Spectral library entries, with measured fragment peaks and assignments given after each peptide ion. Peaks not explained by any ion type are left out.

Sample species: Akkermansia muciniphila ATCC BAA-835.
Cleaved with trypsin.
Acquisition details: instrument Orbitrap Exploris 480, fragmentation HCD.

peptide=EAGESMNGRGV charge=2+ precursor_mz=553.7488
102.055 22 a1
173.092 27 a2
183.076 24 b2-H2O
201.087 11 b2
256.092 7 int. GES-H2O
258.108 6 b3
274.103 11 int. GES
388.230 21 y4
456.173 10 b5-H2O
485.251 6 y5-NH3
502.273 55 y5
633.313 41 y6
703.324 9 y7-NH3
720.346 100 y7
849.386 10 y8
906.411 57 y9
977.449 8 y10
Match confidence: 99%

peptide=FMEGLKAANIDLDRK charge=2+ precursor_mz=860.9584
120.081 12 F immonium
129.102 31 y1-H2O
251.121 35 a2
279.116 22 b2
303.214 29 y2
318.112 7 int. MEG
408.158 9 b3
465.181 25 b4
531.325 36 y4
550.269 27 a5
572.328 17 y10^2+
578.264 14 b5
646.352 14 y5
657.381 26 y12^2+
706.359 8 b6
712.898 8 y13-H2O^2+
713.395 9 y13-NH3^2+
721.902 27 y13^2+
777.396 20 b7
787.423 13 y14^2+
848.433 9 b8
851.953 18 precursor-H2O^2+
852.450 38 precursor-NH3^2+
873.479 22 y7
944.516 49 y8
1015.553 100 y9
1143.648 53 y10
1190.588 14 b11
1256.734 6 y11
1313.753 14 y12
1418.705 6 b13
1442.797 12 y13
Match confidence: 99%